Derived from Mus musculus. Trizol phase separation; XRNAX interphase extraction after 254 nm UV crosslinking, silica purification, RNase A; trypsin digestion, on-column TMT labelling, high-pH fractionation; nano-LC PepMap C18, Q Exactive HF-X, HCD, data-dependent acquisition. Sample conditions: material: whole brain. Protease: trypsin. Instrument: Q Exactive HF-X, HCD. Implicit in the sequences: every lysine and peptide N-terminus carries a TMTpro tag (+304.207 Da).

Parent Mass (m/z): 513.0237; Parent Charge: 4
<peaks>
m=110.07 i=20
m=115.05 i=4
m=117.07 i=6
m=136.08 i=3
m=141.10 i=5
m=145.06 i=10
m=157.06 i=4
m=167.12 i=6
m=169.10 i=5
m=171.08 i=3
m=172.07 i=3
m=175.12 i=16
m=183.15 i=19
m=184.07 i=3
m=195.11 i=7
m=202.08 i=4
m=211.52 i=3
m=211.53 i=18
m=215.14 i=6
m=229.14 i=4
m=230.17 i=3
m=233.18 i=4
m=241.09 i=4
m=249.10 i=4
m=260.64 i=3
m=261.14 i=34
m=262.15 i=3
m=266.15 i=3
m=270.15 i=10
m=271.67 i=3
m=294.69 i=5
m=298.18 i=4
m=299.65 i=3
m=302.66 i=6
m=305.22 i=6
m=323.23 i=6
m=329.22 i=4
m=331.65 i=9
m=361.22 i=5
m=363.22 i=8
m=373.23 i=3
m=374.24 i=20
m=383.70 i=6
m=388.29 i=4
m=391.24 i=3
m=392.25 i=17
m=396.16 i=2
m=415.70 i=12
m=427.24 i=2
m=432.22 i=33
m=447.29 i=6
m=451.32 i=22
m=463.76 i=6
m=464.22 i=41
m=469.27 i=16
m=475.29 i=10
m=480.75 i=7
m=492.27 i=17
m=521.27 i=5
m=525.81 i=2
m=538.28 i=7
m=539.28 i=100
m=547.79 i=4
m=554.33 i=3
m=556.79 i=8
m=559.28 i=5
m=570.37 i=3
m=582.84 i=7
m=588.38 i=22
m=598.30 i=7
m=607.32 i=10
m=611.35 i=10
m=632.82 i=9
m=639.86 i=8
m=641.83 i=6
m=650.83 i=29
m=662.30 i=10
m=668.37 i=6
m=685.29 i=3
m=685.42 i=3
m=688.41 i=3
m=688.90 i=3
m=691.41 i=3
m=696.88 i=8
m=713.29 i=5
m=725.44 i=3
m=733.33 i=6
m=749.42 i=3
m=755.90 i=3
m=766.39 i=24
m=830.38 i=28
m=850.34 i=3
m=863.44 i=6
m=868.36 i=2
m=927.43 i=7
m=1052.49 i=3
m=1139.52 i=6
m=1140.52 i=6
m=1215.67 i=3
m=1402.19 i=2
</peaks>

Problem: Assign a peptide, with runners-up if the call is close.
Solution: SM[Oxidation]PLSTEGGGSHHK, confident, 99%

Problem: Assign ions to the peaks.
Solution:
451.32,y1
588.38,y2
294.69,y2^2+
725.44,y3
363.22,y3^2+
463.76,y6^2+
492.27,y7^2+
556.79,y8^2+
607.32,y9^2+
650.83,y10^2+
755.90,y12^2+
392.25,b1
539.28,b2
749.42,b4
570.37,y2-H2O
547.79,y8-H2O^2+
641.83,y10-H2O^2+
475.29,b2-CH4SO
521.27,b2-H2O
685.42,b4-CH4SO
172.07,internal-GGG
184.07,internal-GGS-H2O
202.08,internal-GGS
298.18,internal-PLS
110.07,immonium H
305.22,cleaved tag

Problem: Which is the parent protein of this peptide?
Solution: Heterogeneous nuclear ribonucleoprotein L-like (Hnrnpll, Q921F4), residues 107 to 120.

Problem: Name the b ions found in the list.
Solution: b1, b2 and b4.